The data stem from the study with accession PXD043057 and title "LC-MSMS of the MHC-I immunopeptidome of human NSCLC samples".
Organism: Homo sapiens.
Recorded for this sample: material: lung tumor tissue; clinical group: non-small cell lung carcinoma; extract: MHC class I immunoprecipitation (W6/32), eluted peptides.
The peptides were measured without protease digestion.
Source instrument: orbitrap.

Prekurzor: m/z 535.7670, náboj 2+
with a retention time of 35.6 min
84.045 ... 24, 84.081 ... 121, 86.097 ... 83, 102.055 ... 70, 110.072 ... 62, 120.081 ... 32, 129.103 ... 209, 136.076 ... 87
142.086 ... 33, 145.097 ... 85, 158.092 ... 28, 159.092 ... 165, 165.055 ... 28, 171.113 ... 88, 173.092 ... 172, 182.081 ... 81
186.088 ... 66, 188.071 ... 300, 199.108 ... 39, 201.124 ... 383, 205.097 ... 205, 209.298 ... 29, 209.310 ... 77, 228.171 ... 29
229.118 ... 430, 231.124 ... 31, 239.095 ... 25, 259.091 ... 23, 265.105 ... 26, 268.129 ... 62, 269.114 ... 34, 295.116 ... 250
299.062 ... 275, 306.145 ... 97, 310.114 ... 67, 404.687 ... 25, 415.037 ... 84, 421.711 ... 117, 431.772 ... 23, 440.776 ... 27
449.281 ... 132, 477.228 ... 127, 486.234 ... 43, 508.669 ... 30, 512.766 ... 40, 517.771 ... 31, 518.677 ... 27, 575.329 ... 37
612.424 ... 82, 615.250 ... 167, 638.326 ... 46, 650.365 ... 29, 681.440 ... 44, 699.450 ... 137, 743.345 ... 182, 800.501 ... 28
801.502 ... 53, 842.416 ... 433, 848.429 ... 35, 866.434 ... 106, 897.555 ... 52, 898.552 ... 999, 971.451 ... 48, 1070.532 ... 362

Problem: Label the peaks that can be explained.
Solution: 84.045 Imm-E-H2O, 84.081 Imm-K-NH3, 102.055 Imm-E, 110.072 Imm-H, 159.092 Imm-W, 201.124 a2+, 205.097 y1+, 229.118 b2+, 306.145 y2+, 310.114 internal HGD, 421.711 y7++, 477.228 y8-H2O++, 486.234 y8++, 575.329 b5-H2O+, 615.250 y5+, 650.365 b6+, 743.345 y6+, 842.416 y7+, 848.429 b8-H2O+, 866.434 b8+, 971.451 y8+, 1070.532 prec+

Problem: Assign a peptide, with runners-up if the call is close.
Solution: VEVKHGDTW, 0.99

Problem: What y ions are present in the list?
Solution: y1, y2, y5, y6, y7 and y8.

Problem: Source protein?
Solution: Scavenger receptor cysteine-rich type 1 protein M130 (CD163, Q86VB7), residues 491 to 499.

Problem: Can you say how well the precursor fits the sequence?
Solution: m/z calculated: 535.7669. Resulting error: +0.2 ppm.